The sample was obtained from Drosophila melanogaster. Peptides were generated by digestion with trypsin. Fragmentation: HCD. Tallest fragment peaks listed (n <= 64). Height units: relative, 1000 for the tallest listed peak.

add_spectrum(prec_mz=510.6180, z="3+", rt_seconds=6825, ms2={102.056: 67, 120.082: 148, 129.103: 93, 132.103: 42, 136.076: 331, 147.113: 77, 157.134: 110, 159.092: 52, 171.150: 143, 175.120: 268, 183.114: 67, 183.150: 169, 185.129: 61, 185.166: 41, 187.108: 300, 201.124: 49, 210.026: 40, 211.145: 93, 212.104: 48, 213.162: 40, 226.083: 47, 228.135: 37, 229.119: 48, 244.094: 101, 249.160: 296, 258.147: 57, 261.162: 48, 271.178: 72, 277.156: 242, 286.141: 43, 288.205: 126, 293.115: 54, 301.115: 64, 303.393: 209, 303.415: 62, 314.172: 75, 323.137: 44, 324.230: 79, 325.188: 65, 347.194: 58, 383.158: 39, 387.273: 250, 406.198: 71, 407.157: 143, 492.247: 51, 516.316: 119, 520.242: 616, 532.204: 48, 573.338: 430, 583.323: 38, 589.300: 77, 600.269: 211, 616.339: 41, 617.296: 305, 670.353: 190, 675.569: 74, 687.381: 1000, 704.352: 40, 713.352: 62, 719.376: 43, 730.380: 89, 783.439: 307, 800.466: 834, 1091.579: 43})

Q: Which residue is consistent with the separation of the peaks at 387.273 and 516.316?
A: The gap is 129.043, which matches glutamate (E), residue mass 129.043.

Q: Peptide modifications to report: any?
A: Modifications to report: none.

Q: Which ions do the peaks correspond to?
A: 102.056 = imm. E | 136.076 = imm. Y | 175.120 = y1+ | 183.150 = internal-PL-CO | 185.166 = internal-VI-CO | 201.124 = internal-EV-CO | 211.145 = internal-PL | 212.104 = internal-NP | 213.162 = internal-VI | 226.083 = internal-EN-H2O | 228.135 = internal-LN | 229.119 = internal-EV | 244.094 = internal-EN | 249.160 = a2+ | 271.178 = y2-NH3+ | 277.156 = b2+ | 286.141 = internal-GEV | 288.205 = y2+ | 293.115 = internal-YE | 301.115 = internal-NGE | 324.230 = internal-PLL | 325.188 = internal-NPL | 387.273 = y3+ | 406.198 = b3+ | 407.157 = internal-YEN | 492.247 = a4+ | 516.316 = y4+ | 520.242 = b4+ | 573.338 = y5+ | 589.300 = a5+ | 600.269 = b5-NH3+ | 617.296 = b5+ | 670.353 = y6-NH3+ | 687.381 = y6+ | 713.352 = b6-NH3+ | 730.380 = b6+ | 783.439 = y7-NH3+ | 800.466 = y7+

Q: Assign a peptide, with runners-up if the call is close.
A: IYENPLLNGEVIR (99%)

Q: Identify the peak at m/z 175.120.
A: The peak at m/z 175.120 belongs to y1+, i.e. the last residue (R), charge 1+.

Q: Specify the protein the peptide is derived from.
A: 3-hydroxyacyl-CoA dehydrogenase type-2 (scu, O18404), residues 234 to 246.

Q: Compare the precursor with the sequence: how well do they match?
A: The mass error is +4.7 ppm, as the calculated m/z is 510.6156.

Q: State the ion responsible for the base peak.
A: Ion y6+ is the peak at m/z 687.381: the last 6 residues (NGEVIR), charge 1+.